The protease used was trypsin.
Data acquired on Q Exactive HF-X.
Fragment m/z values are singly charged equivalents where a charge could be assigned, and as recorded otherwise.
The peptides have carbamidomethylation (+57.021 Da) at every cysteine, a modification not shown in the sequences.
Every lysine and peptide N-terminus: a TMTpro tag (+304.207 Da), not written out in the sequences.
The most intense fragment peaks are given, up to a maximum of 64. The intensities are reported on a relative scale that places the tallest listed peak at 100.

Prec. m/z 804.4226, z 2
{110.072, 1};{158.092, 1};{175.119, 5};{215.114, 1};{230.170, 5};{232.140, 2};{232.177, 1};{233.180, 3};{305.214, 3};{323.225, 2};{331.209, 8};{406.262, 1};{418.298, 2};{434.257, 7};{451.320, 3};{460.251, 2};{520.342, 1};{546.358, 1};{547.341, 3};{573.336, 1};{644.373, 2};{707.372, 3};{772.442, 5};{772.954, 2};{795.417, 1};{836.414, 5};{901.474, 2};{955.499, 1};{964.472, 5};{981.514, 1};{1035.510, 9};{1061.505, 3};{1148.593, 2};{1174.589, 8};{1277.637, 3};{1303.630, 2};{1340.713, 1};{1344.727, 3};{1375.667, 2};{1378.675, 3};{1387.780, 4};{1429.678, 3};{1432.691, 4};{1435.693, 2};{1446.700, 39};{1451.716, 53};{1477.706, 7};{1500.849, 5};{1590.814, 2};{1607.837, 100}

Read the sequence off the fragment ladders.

For precursor m/z 804.4226 and charge 2+: neutral mass 1606.831 Da.

y series read C-terminus first; origin at water plus a proton (19.018):
y1 175.119: +156.101 = R
y2 232.140: +57.021 = G
y3 331.209: +99.069 = V
y4 460.251: +129.042 = E
y5 573.336: +113.085 = L/I
y6 644.373: +71.037 = A
y8 901.474: +257.101 = a gap that may be A + W, or C(+57.02) + P, or E + Q (this step gives no order)
y9 1061.505: +160.031 = C(+57.02)
y10 1174.589: +113.084 = L/I
From the last y ion to the intact peptide (MH+): 433.25 = E with the terminal +304.21

b-ion series, N-terminus onward, starting at 1.007 (a proton):
b1 434.257: +433.250 = E with the terminal +304.21
b2 547.341: +113.084 = L/I
b3 707.372: +160.031 = C(+57.02)
b4 836.414: +129.042 = E
b5 964.472: +128.058 = Q
b6 1035.510: +71.038 = A
b7 1148.593: +113.083 = L/I
b8 1277.637: +129.044 = E
Gap between the last b ion and the whole peptide (MH+, less water): 312.19 = possibly R + R

The peptide that matches is ELCEQAIEVGR, with a calculated mass of 1606.831 Da. Note that the steps do not separate L from I.

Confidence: 0.99
Interpreted peaks: 175.119 y1 | 232.140 y2 | 331.209 y3 | 460.251 y4 | 573.336 y5 | 644.373 y6 | 901.474 y8 | 1061.505 y9 | 1174.589 y10 | 434.257 b1 | 547.341 b2 | 707.372 b3 | 836.414 b4 | 964.472 b5 | 1035.510 b6 | 1148.593 b7 | 1277.637 b8 | 158.092 y1-NH3 | 215.114 y2-NH3 | 406.262 a1 | 795.417 precursor-H2O^2 | 1607.837 precursor | 305.214 tag ion